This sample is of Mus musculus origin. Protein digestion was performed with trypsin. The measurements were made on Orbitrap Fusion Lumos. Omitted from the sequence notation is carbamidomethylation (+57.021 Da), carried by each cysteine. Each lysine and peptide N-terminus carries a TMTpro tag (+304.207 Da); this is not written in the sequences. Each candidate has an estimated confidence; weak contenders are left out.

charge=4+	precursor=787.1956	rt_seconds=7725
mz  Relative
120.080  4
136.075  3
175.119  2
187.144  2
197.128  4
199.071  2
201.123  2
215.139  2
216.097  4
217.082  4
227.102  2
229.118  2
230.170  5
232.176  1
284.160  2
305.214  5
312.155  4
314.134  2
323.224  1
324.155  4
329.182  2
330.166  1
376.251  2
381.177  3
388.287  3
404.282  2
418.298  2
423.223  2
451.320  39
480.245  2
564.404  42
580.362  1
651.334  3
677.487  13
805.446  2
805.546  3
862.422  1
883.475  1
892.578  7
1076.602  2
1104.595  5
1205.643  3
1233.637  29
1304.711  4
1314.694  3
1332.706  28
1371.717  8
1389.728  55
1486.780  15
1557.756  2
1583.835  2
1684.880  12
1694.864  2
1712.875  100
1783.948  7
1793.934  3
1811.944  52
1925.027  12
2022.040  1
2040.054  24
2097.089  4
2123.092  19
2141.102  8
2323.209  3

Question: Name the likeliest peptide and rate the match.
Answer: ATGRDEGLEVGPPEVLDTLSQLLK, probability 0.99

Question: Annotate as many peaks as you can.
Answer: 187.144 = int TL-CO; 197.128 = int TL-H2O; 199.071 = int DT-H2O; 201.123 = int LS; 215.139 = int TL; 216.097 = int SQ; 217.082 = int DT; 227.102 = int PE; 229.118 = int EV; 305.214 = tag ion; 312.155 = int LDT-H2O; 324.155 = int PPE; 329.182 = int LSQ; 330.166 = int LDT; 376.251 = b1; 381.177 = int GPPE; 423.223 = int PPEV; 451.320 = y1; 564.404 = y2; 651.334 = int PPEVLD; 677.487 = y3; 805.446 = b5; 805.546 = y4; 892.578 = y5; 1076.602 = a8; 1104.595 = b8; 1205.643 = a9; 1233.637 = b9; 1304.711 = a10; 1314.694 = b10-H2O; 1332.706 = b10; 1371.717 = b11-H2O; 1389.728 = b11; 1486.780 = b12; 1583.835 = b13; 1684.880 = a14; 1694.864 = b14-H2O; 1712.875 = b14; 1783.948 = a15; 1793.934 = b15-H2O; 1811.944 = b15; 1925.027 = b16; 2022.040 = b17-H2O; 2040.054 = b17; 2123.092 = b18-H2O; 2141.102 = b18; 2323.209 = b20-H2O

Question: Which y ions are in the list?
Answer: y1, y2, y3, y4 and y5.

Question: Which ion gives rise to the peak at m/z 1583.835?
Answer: m/z 1583.835: b13, the first 13 residues (ATGRDEGLEVGPP), charge 1+.

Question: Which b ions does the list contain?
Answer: b1, b5, b8, b9, b10, b11, b12, b13, b14, b15, b16, b17 and b18.